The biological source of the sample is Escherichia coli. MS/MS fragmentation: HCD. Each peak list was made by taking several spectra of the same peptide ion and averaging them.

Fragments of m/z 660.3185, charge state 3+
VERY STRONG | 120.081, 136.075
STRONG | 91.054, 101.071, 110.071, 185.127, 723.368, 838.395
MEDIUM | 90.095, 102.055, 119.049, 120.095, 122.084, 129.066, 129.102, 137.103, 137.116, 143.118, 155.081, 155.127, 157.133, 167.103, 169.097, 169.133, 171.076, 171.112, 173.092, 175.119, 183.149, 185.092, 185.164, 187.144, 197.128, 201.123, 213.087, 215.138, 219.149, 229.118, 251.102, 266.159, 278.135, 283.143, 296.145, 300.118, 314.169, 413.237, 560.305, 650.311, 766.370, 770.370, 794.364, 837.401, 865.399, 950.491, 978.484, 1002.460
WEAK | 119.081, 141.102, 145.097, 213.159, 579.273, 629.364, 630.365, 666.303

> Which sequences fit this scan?
GASPDR(+10)AEALYDYFVER(+10)
Certainty: near certain, 99%

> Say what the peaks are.
136.08 → immonium Y
120.08 → immonium F
185.13 → y1
723.37 → y5
838.40 → y6
101.07 → a2
560.31 → y4
865.40 → b9
794.36 → b8
950.49 → a10
413.24 → y3
129.07 → b2
837.40 → a9
102.06 → immonium E
201.12 → int VE-CO
978.48 → b10
213.09 → int PD
314.17 → y2
185.09 → int SP
766.37 → a8
650.31 → int PDR(+10)AEA
229.12 → int VE
300.12 → int SPD
579.27 → int PDR(+10)AE

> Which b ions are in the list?
b2, b8, b9 and b10.